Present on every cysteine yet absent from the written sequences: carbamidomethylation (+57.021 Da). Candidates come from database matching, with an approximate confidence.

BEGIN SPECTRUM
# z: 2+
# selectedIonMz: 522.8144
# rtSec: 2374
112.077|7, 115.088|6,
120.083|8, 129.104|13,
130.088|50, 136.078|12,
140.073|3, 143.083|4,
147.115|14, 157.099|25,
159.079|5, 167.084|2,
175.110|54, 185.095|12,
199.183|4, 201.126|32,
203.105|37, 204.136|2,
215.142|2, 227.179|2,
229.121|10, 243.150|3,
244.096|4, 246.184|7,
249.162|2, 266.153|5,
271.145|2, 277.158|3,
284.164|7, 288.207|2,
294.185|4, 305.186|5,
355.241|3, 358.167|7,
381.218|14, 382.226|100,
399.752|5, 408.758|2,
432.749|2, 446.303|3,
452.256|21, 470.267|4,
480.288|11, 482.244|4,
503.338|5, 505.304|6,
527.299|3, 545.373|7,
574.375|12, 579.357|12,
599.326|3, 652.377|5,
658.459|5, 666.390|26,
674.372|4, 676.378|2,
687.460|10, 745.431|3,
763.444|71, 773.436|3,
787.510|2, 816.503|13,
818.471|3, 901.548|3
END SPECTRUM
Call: DIELASLRK
Confidence: confident, 99%
Chemical formula: C45H81N13O15; Precursor mass error: +16.0 ppm; Backbone bonds with an ion: 5 of 8; Precursor neutral mass: 1043.614 Da
Assignments:
mz,ion
130.09,y1-NH3
201.13,a2
147.12,y1
129.10,y1-H2O
816.50,y7
574.38,y5
229.12,b2
687.46,y6
358.17,b3
503.34,y4
399.75,y7-H2O++
408.76,y7++
Probably mixed in: AANEIVTVVK, 2+, precursor 522.32. Ions: b2 143.08, y2 246.18, y4 446.30, y5 545.37, y6 658.46, y8 901.55

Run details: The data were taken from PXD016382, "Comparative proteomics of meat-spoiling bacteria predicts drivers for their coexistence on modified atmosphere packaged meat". Digestion was done with trypsin. Spectra from Q Exactive HF-X, fragmentation method HCD.